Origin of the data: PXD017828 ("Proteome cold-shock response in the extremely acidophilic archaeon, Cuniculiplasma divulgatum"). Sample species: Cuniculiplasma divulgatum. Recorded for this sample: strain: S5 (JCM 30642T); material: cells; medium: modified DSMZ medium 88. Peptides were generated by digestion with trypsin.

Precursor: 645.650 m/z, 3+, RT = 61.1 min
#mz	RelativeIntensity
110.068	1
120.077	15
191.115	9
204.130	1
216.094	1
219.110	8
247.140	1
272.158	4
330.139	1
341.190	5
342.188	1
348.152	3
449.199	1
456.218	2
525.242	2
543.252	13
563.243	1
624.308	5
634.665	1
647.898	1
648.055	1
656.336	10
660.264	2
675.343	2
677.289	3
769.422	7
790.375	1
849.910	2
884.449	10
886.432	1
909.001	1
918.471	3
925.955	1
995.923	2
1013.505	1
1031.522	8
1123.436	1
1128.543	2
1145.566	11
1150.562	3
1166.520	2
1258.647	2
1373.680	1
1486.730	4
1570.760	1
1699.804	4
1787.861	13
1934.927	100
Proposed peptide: FAETNNLNFDLLSDHGK (high, 99%)
Modified residues: none | Share of listed intensity explained: 83% | Cleavages seen: 15 of 16 | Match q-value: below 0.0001 | Taxon: Cuniculiplasma divulgatum
What each peak is:
1934.927: precursor
1787.861: y16
543.252: y5
1145.566: y10
884.449: y8
656.336: y6
191.115: a2
1031.522: y9
219.110: b2
769.422: y7
341.190: y3
1486.730: y13
1699.804: y15-NH3
677.289: b6
348.152: b3
456.218: y4
849.910: y15-H2O(2+)
1166.520: b10
1258.647: y11
525.242: y5-H2O
1128.543: y10-NH3
660.264: b6-NH3
1013.505: y9-H2O
1570.760: y14-NH3
204.130: y2
563.243: b5
330.139: b3-H2O
790.375: b7
449.199: b4